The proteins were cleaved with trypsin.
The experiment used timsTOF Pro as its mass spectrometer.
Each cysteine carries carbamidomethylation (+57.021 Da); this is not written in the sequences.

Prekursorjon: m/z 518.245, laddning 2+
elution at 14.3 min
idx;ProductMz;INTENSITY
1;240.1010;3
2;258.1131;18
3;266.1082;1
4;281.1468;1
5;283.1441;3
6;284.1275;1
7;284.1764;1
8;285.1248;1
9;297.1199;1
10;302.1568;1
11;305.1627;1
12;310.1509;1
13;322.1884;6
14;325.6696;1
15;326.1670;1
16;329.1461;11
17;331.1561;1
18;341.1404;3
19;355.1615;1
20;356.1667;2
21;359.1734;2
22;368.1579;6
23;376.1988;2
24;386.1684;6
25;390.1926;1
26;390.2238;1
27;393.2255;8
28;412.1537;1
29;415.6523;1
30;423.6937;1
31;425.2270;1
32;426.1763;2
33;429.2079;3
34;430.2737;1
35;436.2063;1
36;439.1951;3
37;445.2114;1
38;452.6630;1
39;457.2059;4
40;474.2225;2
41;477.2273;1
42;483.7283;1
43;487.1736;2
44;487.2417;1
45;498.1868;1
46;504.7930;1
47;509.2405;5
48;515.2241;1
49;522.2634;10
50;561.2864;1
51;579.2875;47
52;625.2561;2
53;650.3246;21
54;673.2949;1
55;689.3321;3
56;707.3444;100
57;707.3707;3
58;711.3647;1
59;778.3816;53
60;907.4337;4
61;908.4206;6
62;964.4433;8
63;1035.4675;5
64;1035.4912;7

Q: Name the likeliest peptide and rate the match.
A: AGEAGAGEAFR
Certainty: firm

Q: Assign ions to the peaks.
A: 322.1884 is y2 | 393.2255 is y3 | 522.2634 is y4 | 579.2875 is y5 | 650.3246 is y6 | 325.6696 is y6++ | 707.3444 is y7 | 778.3816 is y8 | 907.4337 is y9 | 964.4433 is y10 | 258.1131 is b3 | 329.1461 is b4 | 386.1684 is b5 | 457.2059 is b6 | 305.1627 is y2-NH3 | 376.1988 is y3-NH3 | 561.2864 is y5-H2O | 281.1468 is y5-H2O++ | 689.3321 is y7-H2O | 445.2114 is y9-H2O++ | 474.2225 is y10-NH3++ | 240.1010 is b3-H2O | 368.1579 is b5-H2O | 439.1951 is b6-H2O | 625.2561 is b8-H2O | 429.2079 is a6 | 509.2405 is prec-H2O++ | 1035.4912 is prec